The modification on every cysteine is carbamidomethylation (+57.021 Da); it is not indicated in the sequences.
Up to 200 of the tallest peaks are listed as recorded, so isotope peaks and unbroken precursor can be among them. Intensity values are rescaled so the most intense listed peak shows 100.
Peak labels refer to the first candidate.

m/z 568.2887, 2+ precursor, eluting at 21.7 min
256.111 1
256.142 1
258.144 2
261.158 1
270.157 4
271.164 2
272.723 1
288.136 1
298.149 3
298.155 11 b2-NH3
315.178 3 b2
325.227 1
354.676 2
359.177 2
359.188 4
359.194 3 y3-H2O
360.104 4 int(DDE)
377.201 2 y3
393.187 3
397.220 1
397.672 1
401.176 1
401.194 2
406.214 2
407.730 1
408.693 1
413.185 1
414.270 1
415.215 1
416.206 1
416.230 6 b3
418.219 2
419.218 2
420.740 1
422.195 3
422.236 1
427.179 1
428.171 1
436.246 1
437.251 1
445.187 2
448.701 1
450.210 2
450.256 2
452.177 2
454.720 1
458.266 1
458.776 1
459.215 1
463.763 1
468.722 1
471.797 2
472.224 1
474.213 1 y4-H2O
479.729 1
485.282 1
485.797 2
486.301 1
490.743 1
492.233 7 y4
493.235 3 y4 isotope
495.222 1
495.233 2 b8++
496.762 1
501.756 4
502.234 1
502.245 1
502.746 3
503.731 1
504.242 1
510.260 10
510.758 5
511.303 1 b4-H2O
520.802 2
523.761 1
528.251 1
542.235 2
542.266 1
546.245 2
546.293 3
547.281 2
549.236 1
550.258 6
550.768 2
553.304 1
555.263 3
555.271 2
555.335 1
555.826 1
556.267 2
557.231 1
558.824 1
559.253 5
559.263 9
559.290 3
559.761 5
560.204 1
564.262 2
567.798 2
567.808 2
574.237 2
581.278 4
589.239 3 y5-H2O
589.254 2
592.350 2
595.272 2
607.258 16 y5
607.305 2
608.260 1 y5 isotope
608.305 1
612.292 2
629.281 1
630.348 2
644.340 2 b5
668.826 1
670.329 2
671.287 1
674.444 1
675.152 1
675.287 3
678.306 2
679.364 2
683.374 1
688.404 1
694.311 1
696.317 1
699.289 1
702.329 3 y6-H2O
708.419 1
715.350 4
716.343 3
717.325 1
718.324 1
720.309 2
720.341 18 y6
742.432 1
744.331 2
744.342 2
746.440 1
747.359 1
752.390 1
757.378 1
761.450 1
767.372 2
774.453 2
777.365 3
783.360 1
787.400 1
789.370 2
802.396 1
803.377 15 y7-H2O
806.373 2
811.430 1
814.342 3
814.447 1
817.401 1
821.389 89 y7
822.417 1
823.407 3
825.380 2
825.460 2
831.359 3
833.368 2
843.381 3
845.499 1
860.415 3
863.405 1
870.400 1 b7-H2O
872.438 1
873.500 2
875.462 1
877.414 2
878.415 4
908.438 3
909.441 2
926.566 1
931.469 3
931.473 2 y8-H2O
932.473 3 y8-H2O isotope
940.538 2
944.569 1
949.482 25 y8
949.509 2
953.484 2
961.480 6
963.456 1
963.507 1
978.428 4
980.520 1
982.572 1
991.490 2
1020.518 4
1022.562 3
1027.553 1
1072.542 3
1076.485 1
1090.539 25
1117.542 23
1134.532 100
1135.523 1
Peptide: WKTIDDETK
Probability: 98%
Mods: none
Elemental formula: C50H78N12O18
Theoretical neutral mass: 1134.5557 Da
Mass error: +6.3 ppm
Explained intensity: 32%
Backbone bonds with an ion: 7 of 8
Protein: DUF2147 domain-containing protein (D1631_06540, A0A3M7L9J9)
Position in protein: 25-33
Observed mass: 1134.563 Da

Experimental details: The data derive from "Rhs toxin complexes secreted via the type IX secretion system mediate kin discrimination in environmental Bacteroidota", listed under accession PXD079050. Sample origin: Chryseobacterium nematophagum. Recorded for this sample: material: culture supernatant (secreted proteins); genotype: wild type; time: overnight culture; extract: TCA precipitation. Digestion: trypsin. Measured on timsTOF HT.